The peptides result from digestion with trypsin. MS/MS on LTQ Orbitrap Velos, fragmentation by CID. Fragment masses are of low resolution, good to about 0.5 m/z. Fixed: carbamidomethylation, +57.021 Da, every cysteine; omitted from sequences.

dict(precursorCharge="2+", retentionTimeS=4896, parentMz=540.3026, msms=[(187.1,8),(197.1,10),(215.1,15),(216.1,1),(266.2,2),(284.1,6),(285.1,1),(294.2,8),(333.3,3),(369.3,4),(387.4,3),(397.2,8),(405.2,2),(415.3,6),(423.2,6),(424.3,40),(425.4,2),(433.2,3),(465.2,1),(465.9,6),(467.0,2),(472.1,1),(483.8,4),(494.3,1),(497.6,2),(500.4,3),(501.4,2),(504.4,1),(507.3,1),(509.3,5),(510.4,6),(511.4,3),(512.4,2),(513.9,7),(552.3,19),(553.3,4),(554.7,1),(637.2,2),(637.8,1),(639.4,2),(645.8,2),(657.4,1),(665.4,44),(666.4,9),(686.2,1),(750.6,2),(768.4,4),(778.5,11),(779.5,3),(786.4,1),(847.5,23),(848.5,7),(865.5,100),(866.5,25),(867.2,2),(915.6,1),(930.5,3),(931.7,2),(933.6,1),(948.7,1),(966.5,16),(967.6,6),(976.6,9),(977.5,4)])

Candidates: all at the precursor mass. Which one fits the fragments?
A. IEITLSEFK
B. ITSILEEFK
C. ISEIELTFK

B, sequence ITSILEEFK.

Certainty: near certain
Identified fragments:
294.2 → y2
423.2 → y3
552.3 → y4
665.4 → y5
333.3 → y5 2+
778.5 → y6
865.5 → y7
966.5 → y8
483.8 → y8 2+
215.1 → b2
415.3 → b4
657.4 → b6
786.4 → b7
405.2 → y3-H2O
847.5 → y7-H2O
424.3 → y7-H2O 2+
197.1 → b2-H2O
284.1 → b3-H2O
397.2 → b4-H2O
510.4 → b5-H2O
768.4 → b7-H2O
187.1 → a2
387.4 → a4
500.4 → a5
553.3 → y4 isotope
666.4 → y5 isotope
779.5 → y6 isotope
866.5 → y7 isotope
967.6 → y8 isotope